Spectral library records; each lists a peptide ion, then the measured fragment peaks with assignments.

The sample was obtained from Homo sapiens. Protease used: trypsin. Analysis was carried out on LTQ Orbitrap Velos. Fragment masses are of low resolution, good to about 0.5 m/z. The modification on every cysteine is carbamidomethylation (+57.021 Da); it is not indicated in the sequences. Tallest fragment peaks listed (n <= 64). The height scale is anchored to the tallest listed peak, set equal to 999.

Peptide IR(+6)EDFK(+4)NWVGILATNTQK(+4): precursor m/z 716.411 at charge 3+
949.42, 999 (y9)
698.29, 591
599.80, 508 (b9^2)
666.31, 420 (y6)
779.33, 404 (y7)
950.42, 399 (y9+i)
585.80, 392
667.31, 387
591.30, 326
684.98, 325 (b11^2)
707.01, 321
520.27, 268 (b4)
699.29, 262
704.35, 252
799.38, 238 (b6)
676.41, 208
741.56, 205 (b12^2)
777.10, 203 (b13^2)
1048.46, 201 (y10)
550.33, 198 (b8^2)
595.27, 166 (y5)
892.41, 162 (y8)
814.53, 160 (y14^2)
541.50, 149
577.11, 145
999.07, 145 (b17^2)
891.43, 144
332.08, 138
780.32, 125 (y7+i)
536.37, 124
778.24, 123
425.06, 115
453.14, 112
603.22, 112
544.26, 110
798.22, 108
884.58, 108 (b15^2)
421.17, 103
931.34, 99
948.47, 97
890.44, 97
268.13, 97
381.16, 94
449.18, 90
534.29, 88
898.32, 84
445.16, 83
819.93, 79
827.22, 76
1049.50, 76 (y10+i)
829.98, 73
951.46, 67
367.18, 67
400.12, 66
1004.48, 63
457.21, 62 (b7^2)
1000.15, 61
350.18, 57
466.25, 55 (y9-H2O^2)
354.07, 46
286.13, 45
301.06, 43
1234.54, 33 (y11)
1105.56, 32
Confidence in the match: 0.99

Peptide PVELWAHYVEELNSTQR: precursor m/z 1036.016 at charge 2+
1375.48, 999 (y11)
1018.42, 990
1238.44, 841 (y10)
1446.47, 754 (y12)
1017.49, 736
1075.40, 616 (y9)
1376.44, 501 (y11+i)
996.40, 449 (b8)
976.36, 445 (y8)
1447.48, 372 (y12+i)
833.34, 367 (b7)
1239.46, 358 (y10+i)
847.35, 314 (y7)
938.00, 301 (y15^2)
873.51, 274 (y14^2)
1095.37, 269 (b9)
1632.54, 256 (y13)
1224.46, 240 (b10)
696.27, 238 (b6)
1076.40, 221 (y9+i)
1019.45, 219
997.45, 209 (b8+i)
718.30, 209 (y6)
1633.61, 177 (y13+i)
1000.35, 175
1013.60, 175
605.24, 144 (y5)
1353.35, 137
805.38, 131 (a7)
1096.46, 126 (b9+i)
834.36, 121 (b7+i)
1466.57, 119 (b12)
928.64, 112
688.43, 108 (y11^2)
1225.48, 104 (b10+i)
439.19, 101 (b4)
929.33, 100
1354.41, 99
625.28, 95 (b5)
816.58, 94
848.34, 93 (y7+i)
907.37, 84
326.10, 79 (b3)
920.44, 76
597.25, 71 (a5)
1358.49, 67 (y11-NH3)
1580.51, 66 (b13)
1161.28, 64
697.31, 63 (b6+i)
1221.41, 61 (y10-NH3)
668.28, 61 (a6)
491.20, 59 (y4)
719.29, 59 (y6+i)
1315.33, 58
1374.85, 56
1314.23, 56
1222.42, 56 (y10-NH3+i)
581.27, 55
1467.52, 55 (b12+i)
1581.55, 54 (b13+i)
815.36, 53 (b7-H2O)
1429.59, 52 (y12-NH3)
1245.48, 50
817.30, 49 (y13^2)
Confidence in the match: 0.99

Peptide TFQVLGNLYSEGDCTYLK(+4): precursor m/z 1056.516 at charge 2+
1239.38, 999 (y10)
1523.48, 893 (y13)
1076.34, 829 (y9)
1524.49, 557 (y13+i)
860.30, 513 (y7)
1240.37, 496 (y10+i)
1038.53, 473
1039.41, 428
1019.39, 367 (b9-NH3)
873.35, 362 (b8)
1036.32, 346 (b9)
856.34, 346 (b8-NH3)
1077.33, 344 (y9+i)
932.47, 327 (y16^2)
1352.49, 266 (y11)
1636.53, 261 (y14)
989.32, 260 (y8)
1466.48, 235 (y12)
1037.46, 224 (b9+i)
1637.58, 221 (y14+i)
743.29, 210 (b7-NH3)
1020.36, 194 (b9-NH3+i)
861.32, 180 (y7+i)
1252.45, 171 (b11)
923.58, 151
990.33, 146 (y8+i)
589.21, 144 (b5)
1353.53, 142 (y11+i)
1467.50, 140 (y12+i)
688.26, 132 (y5)
874.33, 128 (b8+i)
1234.48, 128 (b11-H2O)
857.34, 118 (b8-NH3+i)
803.26, 114 (y6)
1235.42, 105
1735.68, 104 (y15)
476.14, 99 (b4)
1253.47, 98 (b11+i)
1961.74, 96 (b17)
1506.52, 95 (y13-NH3)
1525.47, 88
855.42, 87 (b8-H2O)
1736.56, 85 (y15+i)
1848.50, 83
1075.34, 81
1238.35, 81
1849.65, 80
744.25, 79 (b7-NH3+i)
941.45, 79
1522.52, 77
943.41, 77
1123.42, 76 (b10)
1962.74, 76 (b17+i)
1106.38, 75 (b10-NH3)
760.37, 74 (b7)
1221.40, 73 (y10-H2O)
1424.56, 69 (b13)
571.28, 68 (b5-H2O)
628.29, 58 (b6-H2O)
926.45, 57
528.24, 56 (y4)
1309.44, 56 (b12)
1685.53, 54 (b15)
698.34, 53
Confidence in the match: 0.99

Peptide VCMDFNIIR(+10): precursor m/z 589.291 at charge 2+
918.42, 999 (y7)
374.22, 940
539.55, 496 (y8^2)
373.22, 470 (b3-H2O)
571.31, 446
579.61, 375
917.42, 373
787.38, 296 (y6)
842.47, 276
260.05, 266 (b2)
916.42, 247
761.87, 245
576.68, 221
697.65, 215
580.37, 174
670.40, 165
915.50, 165
841.44, 164
421.86, 160
570.40, 152
672.40, 147 (y5)
532.40, 143
573.98, 142
719.42, 137
746.10, 132
843.48, 123
243.04, 122
698.40, 117
716.44, 114
375.24, 113
666.89, 107
790.32, 106
722.49, 99
460.21, 95
668.49, 92
914.43, 89
506.06, 88 (b4)
645.31, 86
421.06, 85
513.03, 84
786.39, 81
632.52, 77
784.48, 73
919.45, 65 (y7+i)
334.10, 65
315.13, 64
965.45, 60 (a8)
391.12, 59 (b3)
298.22, 56 (y2)
335.16, 55
455.47, 55
458.37, 54
456.38, 53
472.32, 53
261.07, 49
863.34, 45 (b7-NH3)
175.11, 37
314.16, 36
258.13, 36
993.47, 36 (b8)
1078.49, 36 (y8)
185.09, 35 (y1)
976.41, 33 (b8-NH3)
257.11, 32
Confidence in the match: 0.99